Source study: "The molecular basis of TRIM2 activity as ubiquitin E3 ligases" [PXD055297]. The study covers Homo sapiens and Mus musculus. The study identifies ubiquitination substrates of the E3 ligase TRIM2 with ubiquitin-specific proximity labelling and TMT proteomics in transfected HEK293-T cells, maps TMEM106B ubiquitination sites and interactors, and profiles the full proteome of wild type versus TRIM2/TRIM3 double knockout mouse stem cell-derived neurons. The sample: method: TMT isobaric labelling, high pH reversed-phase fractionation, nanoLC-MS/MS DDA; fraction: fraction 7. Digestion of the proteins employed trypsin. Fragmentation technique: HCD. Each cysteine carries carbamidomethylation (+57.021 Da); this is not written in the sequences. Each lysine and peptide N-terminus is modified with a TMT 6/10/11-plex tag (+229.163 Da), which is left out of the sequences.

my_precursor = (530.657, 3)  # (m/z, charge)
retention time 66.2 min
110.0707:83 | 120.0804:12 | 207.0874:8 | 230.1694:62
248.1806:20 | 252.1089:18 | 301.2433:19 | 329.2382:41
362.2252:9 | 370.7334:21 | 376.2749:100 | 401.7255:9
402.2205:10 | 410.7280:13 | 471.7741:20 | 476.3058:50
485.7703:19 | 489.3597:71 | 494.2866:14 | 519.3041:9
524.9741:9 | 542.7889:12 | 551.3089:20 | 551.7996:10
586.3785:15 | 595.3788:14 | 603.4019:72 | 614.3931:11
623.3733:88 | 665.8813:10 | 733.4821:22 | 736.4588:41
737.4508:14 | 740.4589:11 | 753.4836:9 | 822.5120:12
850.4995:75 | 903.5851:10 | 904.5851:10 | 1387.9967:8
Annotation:
y1 376.27
y2 489.36
y3 603.40
y4 740.46
y4 2+ 370.73
b1 329.24
b2 476.31
b3 623.37
b4 736.46
b5 850.50
b6 2+ 494.29
b7 2+ 551.31
y3-NH3 586.38
b6-NH3 2+ 485.77
b7-NH3 2+ 542.79
a1 301.24
a3 595.38
internal NH 252.11
imm. H 110.07
imm. F 120.08
tag ion 230.17
Peptide candidates:
1. VFFINHNIK | confident
Calculated monoisotopic mass: 1588.9495 Da
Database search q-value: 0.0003
Precursor neutral mass: 1588.949 Da
Stretches of unproven order: none